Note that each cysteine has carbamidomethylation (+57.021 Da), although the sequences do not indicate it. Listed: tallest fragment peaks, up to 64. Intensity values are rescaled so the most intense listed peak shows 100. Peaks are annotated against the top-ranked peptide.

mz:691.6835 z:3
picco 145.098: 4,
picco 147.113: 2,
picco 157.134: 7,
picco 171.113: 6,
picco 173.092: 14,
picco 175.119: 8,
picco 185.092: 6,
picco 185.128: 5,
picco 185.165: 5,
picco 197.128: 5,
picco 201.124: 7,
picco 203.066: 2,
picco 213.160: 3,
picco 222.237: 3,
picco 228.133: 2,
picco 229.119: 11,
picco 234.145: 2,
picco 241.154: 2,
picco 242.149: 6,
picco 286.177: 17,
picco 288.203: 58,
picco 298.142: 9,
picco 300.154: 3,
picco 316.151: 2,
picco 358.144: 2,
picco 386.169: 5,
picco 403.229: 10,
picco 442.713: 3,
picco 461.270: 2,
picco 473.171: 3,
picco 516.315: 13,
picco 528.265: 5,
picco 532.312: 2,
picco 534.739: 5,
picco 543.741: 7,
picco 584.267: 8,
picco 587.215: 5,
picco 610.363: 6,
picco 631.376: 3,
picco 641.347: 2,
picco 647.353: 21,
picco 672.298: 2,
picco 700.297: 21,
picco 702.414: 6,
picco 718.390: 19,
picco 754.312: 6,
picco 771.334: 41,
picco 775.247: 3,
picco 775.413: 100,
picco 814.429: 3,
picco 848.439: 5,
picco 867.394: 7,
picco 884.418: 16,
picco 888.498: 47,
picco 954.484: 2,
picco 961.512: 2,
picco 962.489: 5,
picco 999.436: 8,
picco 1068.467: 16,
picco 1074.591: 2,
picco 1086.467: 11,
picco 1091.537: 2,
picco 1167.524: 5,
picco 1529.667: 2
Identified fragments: y1 +R at 175.119, y2 +I at 288.203, y3 +D at 403.229, y4 +L at 516.315, y5 +M at 647.353, y6 +A at 718.390, y7 +G at 775.413, y8 +L at 888.498, y10 +SV at 1074.591, b4 at 473.171, b5 +N at 587.215, b6 +L at 700.297, b7 +A at 771.334, b8 +I at 884.418, b9 +D at 999.436, b10 +S at 1086.467, b7-17 at 754.312, b8-17 at 867.394, b10-18 at 1068.467, b11-18 at 1167.524, a2 at 185.092, a6 at 672.298, internal LA-28 at 157.134, internal LG at 171.113, internal LA at 185.128, internal VL-28 at 185.165, internal ID-28 at 201.124, internal DS at 203.066, internal VL at 213.160, internal NL at 228.133, internal ID at 229.119, internal LGA at 242.149, internal IDS-18 at 298.142, internal AID at 300.154, internal IDS at 316.151, internal PME at 358.144
Best candidate: DPMENLAIDSVLGAMLDIR
Chance of being right: 0.98
Alternative assignments: n/a
Modified residues: none | Molecular formula: C88H149N23O30S2 | Mass error: +0.2 ppm | Precursor neutral mass: 2072.029 Da | Order taken from the database: D1-E4

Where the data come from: This one is from Psylliodes chrysocephalus. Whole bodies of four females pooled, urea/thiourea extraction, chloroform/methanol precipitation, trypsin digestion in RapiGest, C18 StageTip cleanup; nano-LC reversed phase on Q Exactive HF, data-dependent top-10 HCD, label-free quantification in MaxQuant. Experimental condition: material: whole body, adult females (pool of 4). Protein cleavage by trypsin. Ions fragmented via HCD.